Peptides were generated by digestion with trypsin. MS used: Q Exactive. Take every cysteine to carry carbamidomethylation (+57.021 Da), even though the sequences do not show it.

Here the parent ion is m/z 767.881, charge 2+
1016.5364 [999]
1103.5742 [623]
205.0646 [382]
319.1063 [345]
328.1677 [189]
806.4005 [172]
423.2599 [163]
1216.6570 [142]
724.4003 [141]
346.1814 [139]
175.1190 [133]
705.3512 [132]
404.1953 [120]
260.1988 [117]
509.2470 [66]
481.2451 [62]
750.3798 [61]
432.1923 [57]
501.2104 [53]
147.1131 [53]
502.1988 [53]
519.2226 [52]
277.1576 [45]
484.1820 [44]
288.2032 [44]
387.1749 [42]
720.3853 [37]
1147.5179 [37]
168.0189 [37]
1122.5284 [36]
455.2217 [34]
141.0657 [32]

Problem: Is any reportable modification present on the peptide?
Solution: Yes. What should be reported: oxidation on M1.

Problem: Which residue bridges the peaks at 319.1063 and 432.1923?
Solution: gap=113.0860; residue=leucine or isoleucine (L/I); residue mass=113.0841

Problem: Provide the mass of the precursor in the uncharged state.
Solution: 1533.747 Da, where the mass equals 2 times (m/z − 1.00728).

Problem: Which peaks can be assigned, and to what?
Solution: 175.1190 = y1; 288.2032 = y2; 705.3512 = y7; 806.4005 = y8; 1016.5364 = y10; 1103.5742 = y11; 1216.6570 = y12; 205.0646 = b2; 319.1063 = b3; 432.1923 = b4; 519.2226 = b5; 141.0657 = b2-CH4SO; 455.2217 = b5-CH4SO; 501.2104 = b5-H2O; 502.1988 = b5-NH3; 404.1953 = a4

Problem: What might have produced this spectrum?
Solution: M[Oxidation]GNISPLTGSSGEIR
Certainty: high, 99%
Close rivals: none

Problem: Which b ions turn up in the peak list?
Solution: b2, b3, b4 and b5.